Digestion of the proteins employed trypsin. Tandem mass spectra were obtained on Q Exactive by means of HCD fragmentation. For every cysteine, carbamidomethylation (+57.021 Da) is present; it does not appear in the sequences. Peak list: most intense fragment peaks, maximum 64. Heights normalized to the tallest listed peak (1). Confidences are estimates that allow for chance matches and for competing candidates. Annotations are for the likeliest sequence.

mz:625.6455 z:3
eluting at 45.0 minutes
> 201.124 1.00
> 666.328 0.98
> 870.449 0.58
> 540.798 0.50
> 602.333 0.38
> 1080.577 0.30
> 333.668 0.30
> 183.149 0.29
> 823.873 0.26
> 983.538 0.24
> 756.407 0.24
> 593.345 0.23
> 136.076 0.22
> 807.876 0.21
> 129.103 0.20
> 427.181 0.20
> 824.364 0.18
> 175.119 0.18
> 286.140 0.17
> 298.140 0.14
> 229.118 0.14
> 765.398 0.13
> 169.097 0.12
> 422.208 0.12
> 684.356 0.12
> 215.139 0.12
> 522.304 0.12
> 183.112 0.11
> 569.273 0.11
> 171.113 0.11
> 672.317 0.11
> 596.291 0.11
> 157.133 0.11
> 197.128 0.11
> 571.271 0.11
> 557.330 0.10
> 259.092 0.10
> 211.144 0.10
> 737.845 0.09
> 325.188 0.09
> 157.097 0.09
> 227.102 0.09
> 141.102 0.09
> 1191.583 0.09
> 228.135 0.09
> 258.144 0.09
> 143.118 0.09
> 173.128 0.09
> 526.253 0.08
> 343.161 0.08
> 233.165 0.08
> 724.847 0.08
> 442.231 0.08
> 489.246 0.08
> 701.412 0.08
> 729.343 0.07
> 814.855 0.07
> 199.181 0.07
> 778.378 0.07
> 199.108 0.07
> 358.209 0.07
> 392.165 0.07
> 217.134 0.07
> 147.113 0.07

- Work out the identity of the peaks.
  y1 +K (147.113) | y3 +M[Oxidation]Q (422.208) | y4 +F (569.273) | y5 +P (666.328) | y5++ (333.668) | y6 +V (765.398) | y10 (1191.583) | y10++ (596.291) | b3 +GDL (286.140) | b4 +G (343.161) | b5 +V (442.231) | b6 +E (571.271) | b7 +I (684.356) | y1-H2O (129.103) | y3-CH4SO (358.209) | y5-CH4SO (602.333) | a3 (258.144) | int PAE (298.140) | int PFM[Oxidation] (392.165) | int PAEE (427.181) | int PAEEV (526.253)

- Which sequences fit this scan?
  GDLGVEIPAEEVPFM[Oxidation]QK (very strong)

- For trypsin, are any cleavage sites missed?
  It has none.